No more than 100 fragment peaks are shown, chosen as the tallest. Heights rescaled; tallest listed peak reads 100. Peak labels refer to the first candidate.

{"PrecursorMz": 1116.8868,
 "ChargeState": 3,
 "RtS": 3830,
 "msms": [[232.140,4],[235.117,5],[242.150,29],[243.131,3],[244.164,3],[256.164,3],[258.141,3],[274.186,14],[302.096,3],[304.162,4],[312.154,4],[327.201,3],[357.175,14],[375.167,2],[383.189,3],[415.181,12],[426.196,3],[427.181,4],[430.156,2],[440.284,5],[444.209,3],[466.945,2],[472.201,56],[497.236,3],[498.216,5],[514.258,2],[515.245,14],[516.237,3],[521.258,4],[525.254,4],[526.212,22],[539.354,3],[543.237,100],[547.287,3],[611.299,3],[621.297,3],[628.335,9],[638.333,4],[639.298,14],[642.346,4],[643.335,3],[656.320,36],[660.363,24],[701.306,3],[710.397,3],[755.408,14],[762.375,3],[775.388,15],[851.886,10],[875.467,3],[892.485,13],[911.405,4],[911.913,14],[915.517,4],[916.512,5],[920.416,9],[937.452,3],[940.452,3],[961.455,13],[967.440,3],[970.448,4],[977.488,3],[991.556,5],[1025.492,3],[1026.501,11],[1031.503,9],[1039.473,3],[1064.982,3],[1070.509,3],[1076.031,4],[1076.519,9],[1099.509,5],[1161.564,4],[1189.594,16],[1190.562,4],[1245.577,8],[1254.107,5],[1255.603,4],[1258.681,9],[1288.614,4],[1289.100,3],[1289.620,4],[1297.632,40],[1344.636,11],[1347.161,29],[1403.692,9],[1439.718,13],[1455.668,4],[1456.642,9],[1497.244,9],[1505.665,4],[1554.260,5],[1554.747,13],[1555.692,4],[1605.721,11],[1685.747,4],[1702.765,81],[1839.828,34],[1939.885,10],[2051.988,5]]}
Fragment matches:
y(2) +VR 274.19
y(5) +SGE 547.29
y(6) +I 660.36
y(7) +D 775.39
y(9) +AD 961.46
y(11) +TQ 1190.56
y(13) +GP 1344.64
y(15) +TC[+57.0215] 1605.72
y(16) +P 1702.77
y(16)^2 851.89
y(17) +H 1839.83
y(17)^2 920.42
y(19) +LV 2051.99
y(19)^2 1026.50
y(20)^2 +V 1076.03
y(23)^2 +GGI 1189.59
y(24)^2 +E 1254.11
y(25)^2 +S 1297.63
y(26)^2 +V 1347.16
y(27)^2 +L 1403.69
y(30)^2 +DDA 1554.26
b(2) +[+57.0215]-AL 242.15
b(3) +D 357.18
b(4) +D 472.20
b(5) +A 543.24
b(6) +L 656.32
b(7) +V 755.41
b(20)^2 1031.50
y(6)-18 642.35
y(6)-17 643.34
y(16)-17 1685.75
y(17)-18^2 911.41
y(17)-17^2 911.91
y(24)-17^2 1245.58
y(25)-18^2 1288.61
y(25)-17^2 1289.10
a(4) 444.21
a(5) 515.25
internal HP 235.12
internal DDA 302.10
internal GGIV 327.20
internal LDDA 415.18
internal QADD 430.16
Best candidate: [+57.0215]-ALDDALVSEGGIVLVHPTC[+57.0215]GPTQADDISGEVR
Conf.: 70%
Also possible: n/a

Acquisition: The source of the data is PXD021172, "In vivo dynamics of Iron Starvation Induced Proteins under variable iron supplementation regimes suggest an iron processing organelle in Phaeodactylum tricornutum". Organism of origin: Phaeodactylum tricornutum. Sample conditions: material: cells. The peptides come from proteins digested with trypsin. Spectrometer: Q Exactive Plus.